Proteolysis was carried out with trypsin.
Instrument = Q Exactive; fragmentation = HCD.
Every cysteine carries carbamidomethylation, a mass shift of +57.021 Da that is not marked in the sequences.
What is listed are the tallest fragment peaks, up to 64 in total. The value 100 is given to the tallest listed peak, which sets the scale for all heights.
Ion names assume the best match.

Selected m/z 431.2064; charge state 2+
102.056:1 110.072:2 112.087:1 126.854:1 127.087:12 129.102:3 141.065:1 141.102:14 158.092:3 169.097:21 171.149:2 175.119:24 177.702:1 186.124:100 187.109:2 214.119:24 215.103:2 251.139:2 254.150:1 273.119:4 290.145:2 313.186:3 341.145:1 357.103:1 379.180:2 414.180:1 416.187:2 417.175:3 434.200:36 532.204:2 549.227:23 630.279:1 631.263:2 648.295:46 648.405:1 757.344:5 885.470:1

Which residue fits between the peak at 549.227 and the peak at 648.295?
Difference 99.068, in line with valine (V) (residue mass 99.068).

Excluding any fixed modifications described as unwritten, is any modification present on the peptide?
No, none.

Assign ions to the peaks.
112.09 [immonium R-NH3], 158.09 [y1-NH3], 175.12 [y1], 186.12 [a2], 187.11 [int VD-CO], 214.12 [b2], 215.10 [int VD], 273.12 [y2-NH3], 290.15 [y2], 313.19 [b3], 416.19 [y4-H2O], 417.18 [y4-NH3], 434.20 [y4], 532.20 [y5-NH3], 549.23 [y5], 630.28 [y6-H2O], 631.26 [y6-NH3], 648.30 [y6]

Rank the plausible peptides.
NVVDGSDR
Conf.: secure

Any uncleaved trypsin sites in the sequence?
None.

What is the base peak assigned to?
The ion a2 gives the peak at m/z 186.124; it corresponds to the first 2 residues (NV), charge 1+, minus CO.